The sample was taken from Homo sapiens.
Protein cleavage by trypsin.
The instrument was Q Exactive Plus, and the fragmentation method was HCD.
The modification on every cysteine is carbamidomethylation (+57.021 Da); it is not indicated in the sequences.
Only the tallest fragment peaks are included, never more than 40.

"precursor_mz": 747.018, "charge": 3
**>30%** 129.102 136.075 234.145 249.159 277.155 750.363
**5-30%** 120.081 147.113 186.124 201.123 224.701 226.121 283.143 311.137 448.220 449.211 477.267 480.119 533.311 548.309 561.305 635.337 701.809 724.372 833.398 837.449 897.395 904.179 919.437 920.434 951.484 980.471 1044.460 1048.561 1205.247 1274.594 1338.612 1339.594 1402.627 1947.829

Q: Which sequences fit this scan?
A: IYFGKDIPNM(ox)FM(ox)DSAGSVSK
Certainty: high, 99%
Other contenders: none

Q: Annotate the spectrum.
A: 147.113: y1 +K; 234.145: y2 +S; 477.267: y5 +GSV; 548.309: y6 +A; 635.337: y7 +S; 750.363: y8 +D; 897.395: y9 +M(ox); 449.211: y9 2+; 1044.460: y10 +F; 701.809: y13 2+ +PNM(ox); 277.155: b2 +IY; 724.372: b6; 837.449: b7 +I; 1048.561: b9 +PN; 129.102: y1-H2O; 833.398: y9-CH4SO; 980.471: y10-CH4SO; 249.159: a2; 186.124: internal-GK; 283.143: internal-YF-CO; 311.137: internal-YF; 448.220: internal-FGKD; 120.081: F immonium; 136.075: Y immonium